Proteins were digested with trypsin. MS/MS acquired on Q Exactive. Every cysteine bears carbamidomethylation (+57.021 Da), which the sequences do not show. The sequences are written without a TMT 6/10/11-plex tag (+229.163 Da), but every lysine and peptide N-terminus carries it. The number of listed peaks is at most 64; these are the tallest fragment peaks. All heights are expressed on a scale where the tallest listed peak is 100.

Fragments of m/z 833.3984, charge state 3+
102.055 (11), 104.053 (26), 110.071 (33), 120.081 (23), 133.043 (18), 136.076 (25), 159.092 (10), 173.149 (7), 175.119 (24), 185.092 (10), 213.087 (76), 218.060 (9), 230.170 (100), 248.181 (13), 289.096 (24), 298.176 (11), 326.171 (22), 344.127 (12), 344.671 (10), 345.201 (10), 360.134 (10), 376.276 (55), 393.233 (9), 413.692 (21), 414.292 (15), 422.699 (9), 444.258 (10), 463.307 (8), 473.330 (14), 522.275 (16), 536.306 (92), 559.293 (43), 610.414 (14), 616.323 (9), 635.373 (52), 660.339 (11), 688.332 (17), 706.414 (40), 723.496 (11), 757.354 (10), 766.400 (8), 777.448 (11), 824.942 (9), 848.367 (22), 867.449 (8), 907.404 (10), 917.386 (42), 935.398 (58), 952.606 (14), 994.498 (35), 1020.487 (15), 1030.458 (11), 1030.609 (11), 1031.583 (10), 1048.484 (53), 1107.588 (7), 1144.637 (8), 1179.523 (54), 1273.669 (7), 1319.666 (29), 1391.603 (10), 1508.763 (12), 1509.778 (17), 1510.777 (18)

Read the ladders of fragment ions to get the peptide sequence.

The precursor's neutral mass is 2497.173 Da, given m/z 833.3984 and charge 3+.

y ladder from the C-terminus, baseline water + proton = 19.018:
y1 376.276: +357.258 = K(+229.16)
y2 536.306: +160.030 = C(+57.02)
y3 635.373: +99.067 = V
y4 706.414: +71.041 = A
y5 777.448: +71.034 = A
y7 994.498: +217.050 = perhaps C(+57.02) + G (order unknown)
y8 1107.588: +113.090 = L/I
y10 1319.666: +212.078 = perhaps D + P (order unknown)
MH+ - last y ion: 1178.51 = unidentified residues

The b ladder begins at 1.007 (a proton) and is read from the N-terminus:
b1 345.201: +344.194 = D with the terminal +229.16
b3 559.293: +214.092 = perhaps D + V (order unknown)
b4 688.332: +129.039 = E
b5 848.367: +160.035 = C(+57.02)
b6 935.398: +87.031 = S
b7 1048.484: +113.086 = L/I
b8 1179.523: +131.039 = M
b10 1391.603: +212.080 = perhaps D + P (order unknown)

Together the steps give D[214.092 Da]ECSLM[212.080 Da]L[217.050 Da]AAVCK, with each open stretch written as its mass. Read L as L or I.

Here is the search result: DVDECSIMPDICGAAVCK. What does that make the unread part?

- VD: calculated 214.095, observed 214.092
- PD: calculated 212.080, observed 212.080
- C[Carbamidomethyl]G: calculated 217.052, observed 217.050
Calculated mass 2497.173 Da; observed 2497.173 Da.

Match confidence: 99%
Peak identities:
376.28 y1
536.31 y2
635.37 y3
706.41 y4
777.45 y5
994.50 y7
1107.59 y8
1319.67 y10
660.34 y10^2
345.20 b1
559.29 b3
688.33 b4
848.37 b5
935.40 b6
1048.48 b7
1179.52 b8
1391.60 b10
917.39 b6-18
907.40 a6
1020.49 a7
185.09 internal PD-28
213.09 internal PD
218.06 internal CG
289.10 internal CGA
326.17 internal PDI
344.13 internal MPD
360.13 internal CGAA
102.06 immonium E
104.05 immonium M
133.04 immonium C(cam)
230.17 whole tag